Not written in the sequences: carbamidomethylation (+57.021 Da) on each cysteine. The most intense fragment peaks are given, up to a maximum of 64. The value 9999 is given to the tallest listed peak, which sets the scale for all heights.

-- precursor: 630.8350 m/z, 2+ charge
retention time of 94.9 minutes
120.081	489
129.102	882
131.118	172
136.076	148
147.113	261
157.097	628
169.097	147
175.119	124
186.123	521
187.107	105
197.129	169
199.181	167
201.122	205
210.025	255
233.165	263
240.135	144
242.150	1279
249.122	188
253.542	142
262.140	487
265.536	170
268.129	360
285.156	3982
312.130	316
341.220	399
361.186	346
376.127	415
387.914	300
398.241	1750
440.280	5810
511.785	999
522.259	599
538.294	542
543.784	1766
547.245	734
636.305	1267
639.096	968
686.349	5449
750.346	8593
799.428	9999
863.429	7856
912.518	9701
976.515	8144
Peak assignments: 147.113 y1 +K, 262.140 y2 +D, 522.259 y4 +M[+15.9949]L, 636.305 y5 +N, 750.346 y6 +N, 863.429 y7 +I, 976.515 y8 +L, 157.097 b1 +[+43.0058]-I, 285.156 b2 +Q, 398.241 b3 +L, 686.349 y6-64, 799.428 y7-64, 912.518 y8-64, 543.784 y9-18^2, 268.129 b2-17, 129.102 a1, 242.150 internal QL, 341.220 internal LIN, 376.127 internal NNM[+15.9949]
Assignment: [+43.0058]-IQLINNM[+15.9949]LDK - fairly confident
PTMs: carbamylation on the N-terminus and oxidation on M7
Elemental formula: C53H93N15O18S
Calculated monoisotopic mass: 1259.6544 Da
Explained intensity: 83%
Backbone bonds with an ion: 8 of 9
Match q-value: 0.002
Source protein: Phosphoglycerate kinase 1 (PGK1, P00558)
Protein positions: 221-230
Species: Homo sapiens
Precursor neutral mass: 1259.655 Da

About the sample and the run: The sample derives from Homo sapiens. The digestion used trypsin. Acquisition was done on Q Exactive.